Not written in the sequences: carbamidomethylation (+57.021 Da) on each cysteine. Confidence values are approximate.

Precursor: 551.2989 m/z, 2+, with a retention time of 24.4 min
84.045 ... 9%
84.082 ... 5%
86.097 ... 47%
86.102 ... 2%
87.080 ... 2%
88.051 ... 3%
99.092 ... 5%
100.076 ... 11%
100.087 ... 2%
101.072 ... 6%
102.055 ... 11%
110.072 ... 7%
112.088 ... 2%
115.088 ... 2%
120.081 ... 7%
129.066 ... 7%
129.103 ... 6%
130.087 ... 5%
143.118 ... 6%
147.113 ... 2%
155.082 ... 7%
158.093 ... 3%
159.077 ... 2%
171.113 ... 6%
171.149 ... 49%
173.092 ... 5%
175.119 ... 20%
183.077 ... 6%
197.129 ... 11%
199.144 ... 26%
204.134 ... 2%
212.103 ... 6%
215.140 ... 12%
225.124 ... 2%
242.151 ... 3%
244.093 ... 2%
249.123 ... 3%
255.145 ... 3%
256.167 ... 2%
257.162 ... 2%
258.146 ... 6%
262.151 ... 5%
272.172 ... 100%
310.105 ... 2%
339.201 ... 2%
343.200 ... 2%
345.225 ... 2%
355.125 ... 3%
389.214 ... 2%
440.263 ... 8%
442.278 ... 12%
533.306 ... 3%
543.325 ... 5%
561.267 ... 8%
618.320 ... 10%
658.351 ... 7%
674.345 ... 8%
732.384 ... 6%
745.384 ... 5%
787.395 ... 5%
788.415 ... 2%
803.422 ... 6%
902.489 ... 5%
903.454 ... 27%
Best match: VVGTALSSDPR [confident]
Chemical formula: C46H80N14O17
Calculated mass: 1100.5826 Da
Precursor error: +0.6 ppm
Protein match: Bifunctional protein PutA (Pden_0943, A1B0L0)
Position in protein: 720-730
Organism: Paracoccus denitrificans
Precursor neutral mass: 1100.583 Da
Order not shown by the fragments: S7-D9
Peaks accounted for:
84.045 ... 9% unknown
84.082 ... 5% unknown
86.097 ... 47% imm(L/I)
86.102 ... 2% unknown
87.080 ... 2% unknown
88.051 ... 3% unknown
99.092 ... 5% unknown
100.076 ... 11% unknown
100.087 ... 2% unknown
101.072 ... 6% unknown
102.055 ... 11% unknown
110.072 ... 7% unknown
112.088 ... 2% imm(R-NH3)
115.088 ... 2% unknown
120.081 ... 7% unknown
129.066 ... 7% unknown
129.103 ... 6% unknown
130.087 ... 5% unknown
143.118 ... 6% unknown
147.113 ... 2% unknown
155.082 ... 7% TA-H2O internal
158.093 ... 3% y1-NH3
159.077 ... 2% GT internal
171.113 ... 6% unknown
171.149 ... 49% a2
173.092 ... 5% TA internal
175.119 ... 20% y1
183.077 ... 6% unknown
197.129 ... 11% unknown
199.144 ... 26% b2
204.134 ... 2% unknown
212.103 ... 6% unknown
215.140 ... 12% unknown
225.124 ... 2% unknown
242.151 ... 3% unknown
244.093 ... 2% unknown
249.123 ... 3% unknown
255.145 ... 3% y2-NH3
256.167 ... 2% b3
257.162 ... 2% unknown
258.146 ... 6% VGT internal
262.151 ... 5% unknown
272.172 ... 100% y2
310.105 ... 2% unknown
339.201 ... 2% b4-H2O
343.200 ... 2% GTAL internal
345.225 ... 2% unknown
355.125 ... 3% unknown
389.214 ... 2% unknown
440.263 ... 8% unknown
442.278 ... 12% unknown
533.306 ... 3% unknown
543.325 ... 5% unknown
561.267 ... 8% y5
618.320 ... 10% unknown
658.351 ... 7% unknown
674.345 ... 8% y6
732.384 ... 6% unknown
745.384 ... 5% y7
787.395 ... 5% unknown
788.415 ... 2% unknown
803.422 ... 6% unknown
902.489 ... 5% unknown
903.454 ... 27% y9

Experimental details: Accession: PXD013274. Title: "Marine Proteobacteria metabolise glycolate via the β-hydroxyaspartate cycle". The sample originates from Paracoccus denitrificans PD1222. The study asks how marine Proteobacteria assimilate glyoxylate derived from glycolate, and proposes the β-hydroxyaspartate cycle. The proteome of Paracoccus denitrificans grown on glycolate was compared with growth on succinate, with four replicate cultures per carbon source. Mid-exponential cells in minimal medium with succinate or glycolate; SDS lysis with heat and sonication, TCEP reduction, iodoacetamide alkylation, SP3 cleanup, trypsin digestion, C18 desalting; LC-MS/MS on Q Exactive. Recorded for this sample: strain: PD1222; material: cells; time: mid-exponential phase; extract: SDS lysate, tryptic peptides (SP3). Peptides were generated by digestion with trypsin. The mass spectrometer was Q Exactive.